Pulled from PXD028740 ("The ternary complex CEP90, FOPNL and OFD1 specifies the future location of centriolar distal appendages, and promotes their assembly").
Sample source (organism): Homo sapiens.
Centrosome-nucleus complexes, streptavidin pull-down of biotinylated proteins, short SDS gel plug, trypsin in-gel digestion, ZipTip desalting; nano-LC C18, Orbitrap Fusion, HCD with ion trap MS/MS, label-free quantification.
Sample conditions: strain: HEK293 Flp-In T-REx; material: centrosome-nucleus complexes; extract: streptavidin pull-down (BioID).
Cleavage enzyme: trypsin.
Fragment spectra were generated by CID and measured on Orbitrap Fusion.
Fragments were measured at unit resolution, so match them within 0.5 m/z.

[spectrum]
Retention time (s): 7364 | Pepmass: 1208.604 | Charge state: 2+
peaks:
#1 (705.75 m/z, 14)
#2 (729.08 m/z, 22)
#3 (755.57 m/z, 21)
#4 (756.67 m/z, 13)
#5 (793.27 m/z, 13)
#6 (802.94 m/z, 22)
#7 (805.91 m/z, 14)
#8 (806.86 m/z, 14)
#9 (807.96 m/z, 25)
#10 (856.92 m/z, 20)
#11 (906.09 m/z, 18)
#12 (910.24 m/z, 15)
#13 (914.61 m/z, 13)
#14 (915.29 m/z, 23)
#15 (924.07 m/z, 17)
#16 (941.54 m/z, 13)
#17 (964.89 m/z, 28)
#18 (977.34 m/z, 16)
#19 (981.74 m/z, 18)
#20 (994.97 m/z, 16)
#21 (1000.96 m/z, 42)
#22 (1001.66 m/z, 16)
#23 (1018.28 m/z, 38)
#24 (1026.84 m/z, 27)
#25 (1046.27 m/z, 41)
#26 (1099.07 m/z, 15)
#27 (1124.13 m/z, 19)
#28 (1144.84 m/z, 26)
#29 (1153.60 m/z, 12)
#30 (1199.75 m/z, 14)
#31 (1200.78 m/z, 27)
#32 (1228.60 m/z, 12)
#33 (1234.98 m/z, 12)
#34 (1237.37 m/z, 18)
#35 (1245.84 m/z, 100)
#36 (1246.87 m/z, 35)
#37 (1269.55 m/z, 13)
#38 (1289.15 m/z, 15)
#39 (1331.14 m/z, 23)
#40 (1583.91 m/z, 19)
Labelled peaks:
914.61	y8-H2O+
941.54	b11+
1000.96	y19++
1001.66	y9-H2O+
1153.60	b13-H2O+
1199.75	prec-H2O++
1228.60	y11-NH3+
1245.84	y11+
1246.87	y11+ 13C
1583.91	b17+
Top candidate: SSAGNPADGLATEPESVFALDVLR (toss-up)
Measured neutral mass: 2415.193 Da